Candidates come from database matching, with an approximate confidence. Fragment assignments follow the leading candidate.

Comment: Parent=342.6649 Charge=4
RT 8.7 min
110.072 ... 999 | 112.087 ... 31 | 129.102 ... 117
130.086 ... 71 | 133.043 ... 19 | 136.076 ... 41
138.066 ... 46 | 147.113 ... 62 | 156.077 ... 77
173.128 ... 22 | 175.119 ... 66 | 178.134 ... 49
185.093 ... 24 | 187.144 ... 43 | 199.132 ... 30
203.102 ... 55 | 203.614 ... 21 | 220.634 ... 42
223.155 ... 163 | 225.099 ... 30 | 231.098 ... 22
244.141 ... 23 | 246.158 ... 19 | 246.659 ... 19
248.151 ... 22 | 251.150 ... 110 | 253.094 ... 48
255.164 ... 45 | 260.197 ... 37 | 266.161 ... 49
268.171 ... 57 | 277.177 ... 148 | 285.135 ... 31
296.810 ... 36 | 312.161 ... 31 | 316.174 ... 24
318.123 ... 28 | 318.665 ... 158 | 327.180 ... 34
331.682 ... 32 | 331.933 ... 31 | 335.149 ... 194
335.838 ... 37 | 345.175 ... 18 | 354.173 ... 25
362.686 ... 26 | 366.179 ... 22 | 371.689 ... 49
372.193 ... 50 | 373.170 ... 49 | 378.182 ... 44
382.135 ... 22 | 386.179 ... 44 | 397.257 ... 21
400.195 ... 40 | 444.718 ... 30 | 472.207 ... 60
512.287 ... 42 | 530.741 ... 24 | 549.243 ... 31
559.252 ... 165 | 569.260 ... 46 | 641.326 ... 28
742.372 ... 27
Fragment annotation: 175.119 -> y1, 335.149 -> y2, 472.207 -> y3, 569.260 -> y4, 285.135 -> y4^2, 444.718 -> y6^2, 296.810 -> y6^3, 530.741 -> y8^2, 559.252 -> y9^2, 373.170 -> y9^3, 251.150 -> b2, 318.665 -> b6^2, 400.195 -> b7^2, 318.123 -> y2-17, 223.155 -> a2, 386.179 -> int. GGDR, 110.072 -> immonium H, 112.087 -> immonium R-17, 133.043 -> immonium C(cam), 136.076 -> immonium Y
ID: HIGGDRYPHC[+57.0215]R
Estimated confidence: high
Modified residues: carbamidomethylation on C10; Elemental formula: C57H86N22O16S; Bond coverage: 8 of 10; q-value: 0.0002; Protein: Ribonuclease-like 3 (LOC106604501, A0A1S3RS25); Residues: 107-117; Organism: Salmo salar

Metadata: The specimen is from Salmo salar. Sample details: material: blood serum. Protease for the digest: trypsin. Spectra were acquired by HCD fragmentation; the instrument was Q Exactive.